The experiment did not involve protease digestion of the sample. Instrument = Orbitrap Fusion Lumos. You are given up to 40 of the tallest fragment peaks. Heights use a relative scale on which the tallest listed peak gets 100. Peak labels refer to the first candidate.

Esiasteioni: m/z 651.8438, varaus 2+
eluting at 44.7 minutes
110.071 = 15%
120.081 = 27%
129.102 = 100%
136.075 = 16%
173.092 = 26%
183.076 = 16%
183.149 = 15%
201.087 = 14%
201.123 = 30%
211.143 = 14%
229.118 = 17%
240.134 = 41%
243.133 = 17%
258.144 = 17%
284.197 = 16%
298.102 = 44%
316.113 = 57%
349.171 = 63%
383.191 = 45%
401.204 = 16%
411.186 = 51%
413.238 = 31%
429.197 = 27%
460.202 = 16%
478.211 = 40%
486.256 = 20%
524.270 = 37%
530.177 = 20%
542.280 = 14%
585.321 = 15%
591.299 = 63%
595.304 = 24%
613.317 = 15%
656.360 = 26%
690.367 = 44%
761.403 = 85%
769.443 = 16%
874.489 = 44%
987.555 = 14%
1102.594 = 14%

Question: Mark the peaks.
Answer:
  349.171 y3
  478.211 y4
  591.299 y5
  690.367 y6
  761.403 y7
  874.489 y8
  1102.594 y10
  201.087 b2
  316.113 b3
  429.197 b4
  542.280 b5
  613.317 b6
  460.202 y4-H2O
  183.076 b2-H2O
  298.102 b3-H2O
  411.186 b4-H2O
  524.270 b5-H2O
  595.304 b6-H2O
  173.092 a2
  401.204 a4
  585.321 a6
  201.123 int. DL-CO
  229.118 int. DL
  240.134 int. EK-H2O
  243.133 int. IE
  258.144 int. EK
  284.197 int. LAV
  413.238 int. ADLL
  486.256 int. IEKD

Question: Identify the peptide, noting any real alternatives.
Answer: EADLLAVIEKDS, firm

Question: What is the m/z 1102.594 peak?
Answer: mz=1102.594; ion=y10; description=the last 10 residues (DLLAVIEKDS), charge 1+

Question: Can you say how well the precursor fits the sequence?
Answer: With a calculated m/z of 651.8430, the error comes to +1.2 ppm.

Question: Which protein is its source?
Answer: 10 kDa heat shock protein, mitochondrial (LOC103505344, A0A1S4E6N7), residues 100 to 111.